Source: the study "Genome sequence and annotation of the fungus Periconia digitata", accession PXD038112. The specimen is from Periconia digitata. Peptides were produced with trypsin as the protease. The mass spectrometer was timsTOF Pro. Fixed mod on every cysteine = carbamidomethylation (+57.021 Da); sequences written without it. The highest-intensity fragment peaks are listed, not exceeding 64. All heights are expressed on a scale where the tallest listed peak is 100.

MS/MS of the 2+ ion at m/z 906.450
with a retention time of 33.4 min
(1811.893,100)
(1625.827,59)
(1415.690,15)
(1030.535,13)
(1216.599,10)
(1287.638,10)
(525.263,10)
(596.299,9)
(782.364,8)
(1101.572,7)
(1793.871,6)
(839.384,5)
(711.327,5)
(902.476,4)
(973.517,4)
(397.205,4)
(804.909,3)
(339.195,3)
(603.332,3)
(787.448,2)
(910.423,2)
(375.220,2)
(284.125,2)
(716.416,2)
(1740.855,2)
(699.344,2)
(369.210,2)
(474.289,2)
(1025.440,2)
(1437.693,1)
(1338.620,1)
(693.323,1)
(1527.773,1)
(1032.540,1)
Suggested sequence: ADPIQADAGADALEVIDK (near certain, 99%)
Mods: none | Molecular formula: C77H126N20O30 | Bond coverage: 15 of 17 | Source protein: Succinate dehydrogenase [ubiquinone] flavoprotein subunit, mitochondrial (PDIGIT_LOCUS4577, A0A9W4XH75) | Organism: Periconia digitata | Order not shown by the fragments: I16-K18
Ion assignments: 375.220 is y3, 474.289 is y4, 603.332 is y5, 716.416 is y6, 787.448 is y7, 902.476 is y8, 973.517 is y9, 1030.535 is y10, 1101.572 is y11, 1216.599 is y12, 1287.638 is y13, 1415.690 is y14, 1625.827 is y16, 1740.855 is y17, 284.125 is b3, 397.205 is b4, 525.263 is b5, 596.299 is b6, 711.327 is b7, 782.364 is b8, 839.384 is b9, 910.423 is b10, 1025.440 is b11, 1338.620 is b14, 1437.693 is b15, 699.344 is y14-H2O^2+, 804.909 is y16-NH3^2+, 693.323 is b7-H2O, 369.210 is a4, 1811.893 is precursor